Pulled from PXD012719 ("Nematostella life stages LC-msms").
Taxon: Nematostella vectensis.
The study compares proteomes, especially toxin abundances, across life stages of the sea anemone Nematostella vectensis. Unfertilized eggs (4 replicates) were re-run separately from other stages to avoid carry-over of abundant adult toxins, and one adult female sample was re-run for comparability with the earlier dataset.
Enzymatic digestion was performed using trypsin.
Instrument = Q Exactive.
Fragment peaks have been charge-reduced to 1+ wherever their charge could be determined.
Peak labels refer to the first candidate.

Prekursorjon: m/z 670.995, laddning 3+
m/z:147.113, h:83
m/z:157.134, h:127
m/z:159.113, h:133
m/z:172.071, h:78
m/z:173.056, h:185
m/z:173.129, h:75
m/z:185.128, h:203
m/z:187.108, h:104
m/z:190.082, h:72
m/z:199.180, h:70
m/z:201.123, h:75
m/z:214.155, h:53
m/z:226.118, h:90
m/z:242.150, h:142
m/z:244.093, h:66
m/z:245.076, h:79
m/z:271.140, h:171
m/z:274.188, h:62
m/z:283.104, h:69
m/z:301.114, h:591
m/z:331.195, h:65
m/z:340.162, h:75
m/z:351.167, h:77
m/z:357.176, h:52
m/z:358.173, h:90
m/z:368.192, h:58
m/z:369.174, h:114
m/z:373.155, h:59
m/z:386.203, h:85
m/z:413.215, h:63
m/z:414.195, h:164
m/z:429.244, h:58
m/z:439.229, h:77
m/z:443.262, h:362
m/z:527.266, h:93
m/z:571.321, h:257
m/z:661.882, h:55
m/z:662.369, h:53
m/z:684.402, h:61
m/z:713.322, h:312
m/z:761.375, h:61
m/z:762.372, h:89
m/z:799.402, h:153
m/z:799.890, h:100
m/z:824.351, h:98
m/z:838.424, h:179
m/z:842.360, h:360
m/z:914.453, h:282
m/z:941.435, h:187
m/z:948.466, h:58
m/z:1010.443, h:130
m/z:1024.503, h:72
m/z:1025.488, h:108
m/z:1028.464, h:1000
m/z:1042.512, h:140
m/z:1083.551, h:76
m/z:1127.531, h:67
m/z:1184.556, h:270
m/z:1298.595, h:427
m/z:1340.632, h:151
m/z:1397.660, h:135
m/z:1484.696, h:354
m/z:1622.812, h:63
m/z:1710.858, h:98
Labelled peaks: 147.113 is y1, 413.215 is y3, 527.266 is y4, 713.322 is y6, 842.360 is y7, 941.435 is y8, 1028.464 is y9, 1127.531 is y10, 1184.556 is y11, 1298.595 is y12, 1397.660 is y13, 799.402 is y15++, 1710.858 is y16, 173.056 is b2, 301.114 is b3, 414.195 is b4, 824.351 is y7-H2O, 1010.443 is y9-H2O, 283.104 is b3-H2O, 386.203 is a4, 159.113 is SV-CO internal, 172.071 is NG internal, 173.129 is LS-CO internal, 187.108 is SV internal, 201.123 is LS internal, 214.155 is QL-CO internal, 242.150 is QL internal, 244.093 is DQ internal, 271.140 is VNG internal, 357.176 is DQL internal, 358.173 is SVNG internal
Proposed sequence: GDQLLSVNGVSVEGENHEK (very high)
PTMs: none | Monoisotopic mass: 2009.9654 Da | Matched intensity: 60% | Cleavages seen: 14 of 18 | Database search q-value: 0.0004 | From protein: Protein lin-7 homolog (NEMVEDRAFT_v1g198917, A7RLN6) | Position in protein: 136-154